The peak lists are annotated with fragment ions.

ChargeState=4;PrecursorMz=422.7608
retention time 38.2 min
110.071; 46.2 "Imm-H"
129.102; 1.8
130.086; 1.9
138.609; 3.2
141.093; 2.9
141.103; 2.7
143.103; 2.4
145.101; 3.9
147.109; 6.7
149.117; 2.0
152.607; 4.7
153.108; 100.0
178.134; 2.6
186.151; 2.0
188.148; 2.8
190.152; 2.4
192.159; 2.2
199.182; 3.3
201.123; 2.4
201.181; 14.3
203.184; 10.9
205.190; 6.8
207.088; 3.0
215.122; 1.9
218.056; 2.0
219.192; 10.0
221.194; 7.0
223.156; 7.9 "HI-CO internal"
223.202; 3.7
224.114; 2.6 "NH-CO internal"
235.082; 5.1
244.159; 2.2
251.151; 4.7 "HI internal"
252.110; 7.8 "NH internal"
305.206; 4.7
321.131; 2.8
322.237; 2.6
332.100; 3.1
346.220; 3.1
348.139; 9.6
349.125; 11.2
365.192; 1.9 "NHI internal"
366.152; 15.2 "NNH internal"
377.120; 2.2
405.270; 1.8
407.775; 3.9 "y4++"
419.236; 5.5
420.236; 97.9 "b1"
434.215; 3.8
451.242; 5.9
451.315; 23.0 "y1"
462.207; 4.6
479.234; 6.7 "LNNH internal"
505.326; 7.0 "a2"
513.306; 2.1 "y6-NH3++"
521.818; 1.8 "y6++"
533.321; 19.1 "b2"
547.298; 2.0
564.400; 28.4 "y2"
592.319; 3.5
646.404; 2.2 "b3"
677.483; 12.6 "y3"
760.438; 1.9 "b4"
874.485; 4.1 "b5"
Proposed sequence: (+304.21)-DLLNNHILK(+304.21), very high
Modifications: an iTRAQ 8-plex tag on the N-terminus and an iTRAQ 8-plex tag on K9
Calculated monoisotopic mass: 1687.0242 Da
Explained intensity: 51%
Cleavages seen: 8 of 8
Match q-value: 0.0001
From protein: Transforming growth factor-beta-induced protein ig-h3 (TGFBI, A0A452DR78)
Position in protein: 305-313
Protein's organism: Capra hircus
Observed mass: 1687.014 Da
Residues whose order the peaks leave open: none

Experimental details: The sample is from Capra hircus. Recorded for this sample: strain: Anhui white goat; material: ovary; itraq mix: prepubertal and pubertal ovaries. Proteolysis: trypsin. The peptides were measured on Q Exactive HF.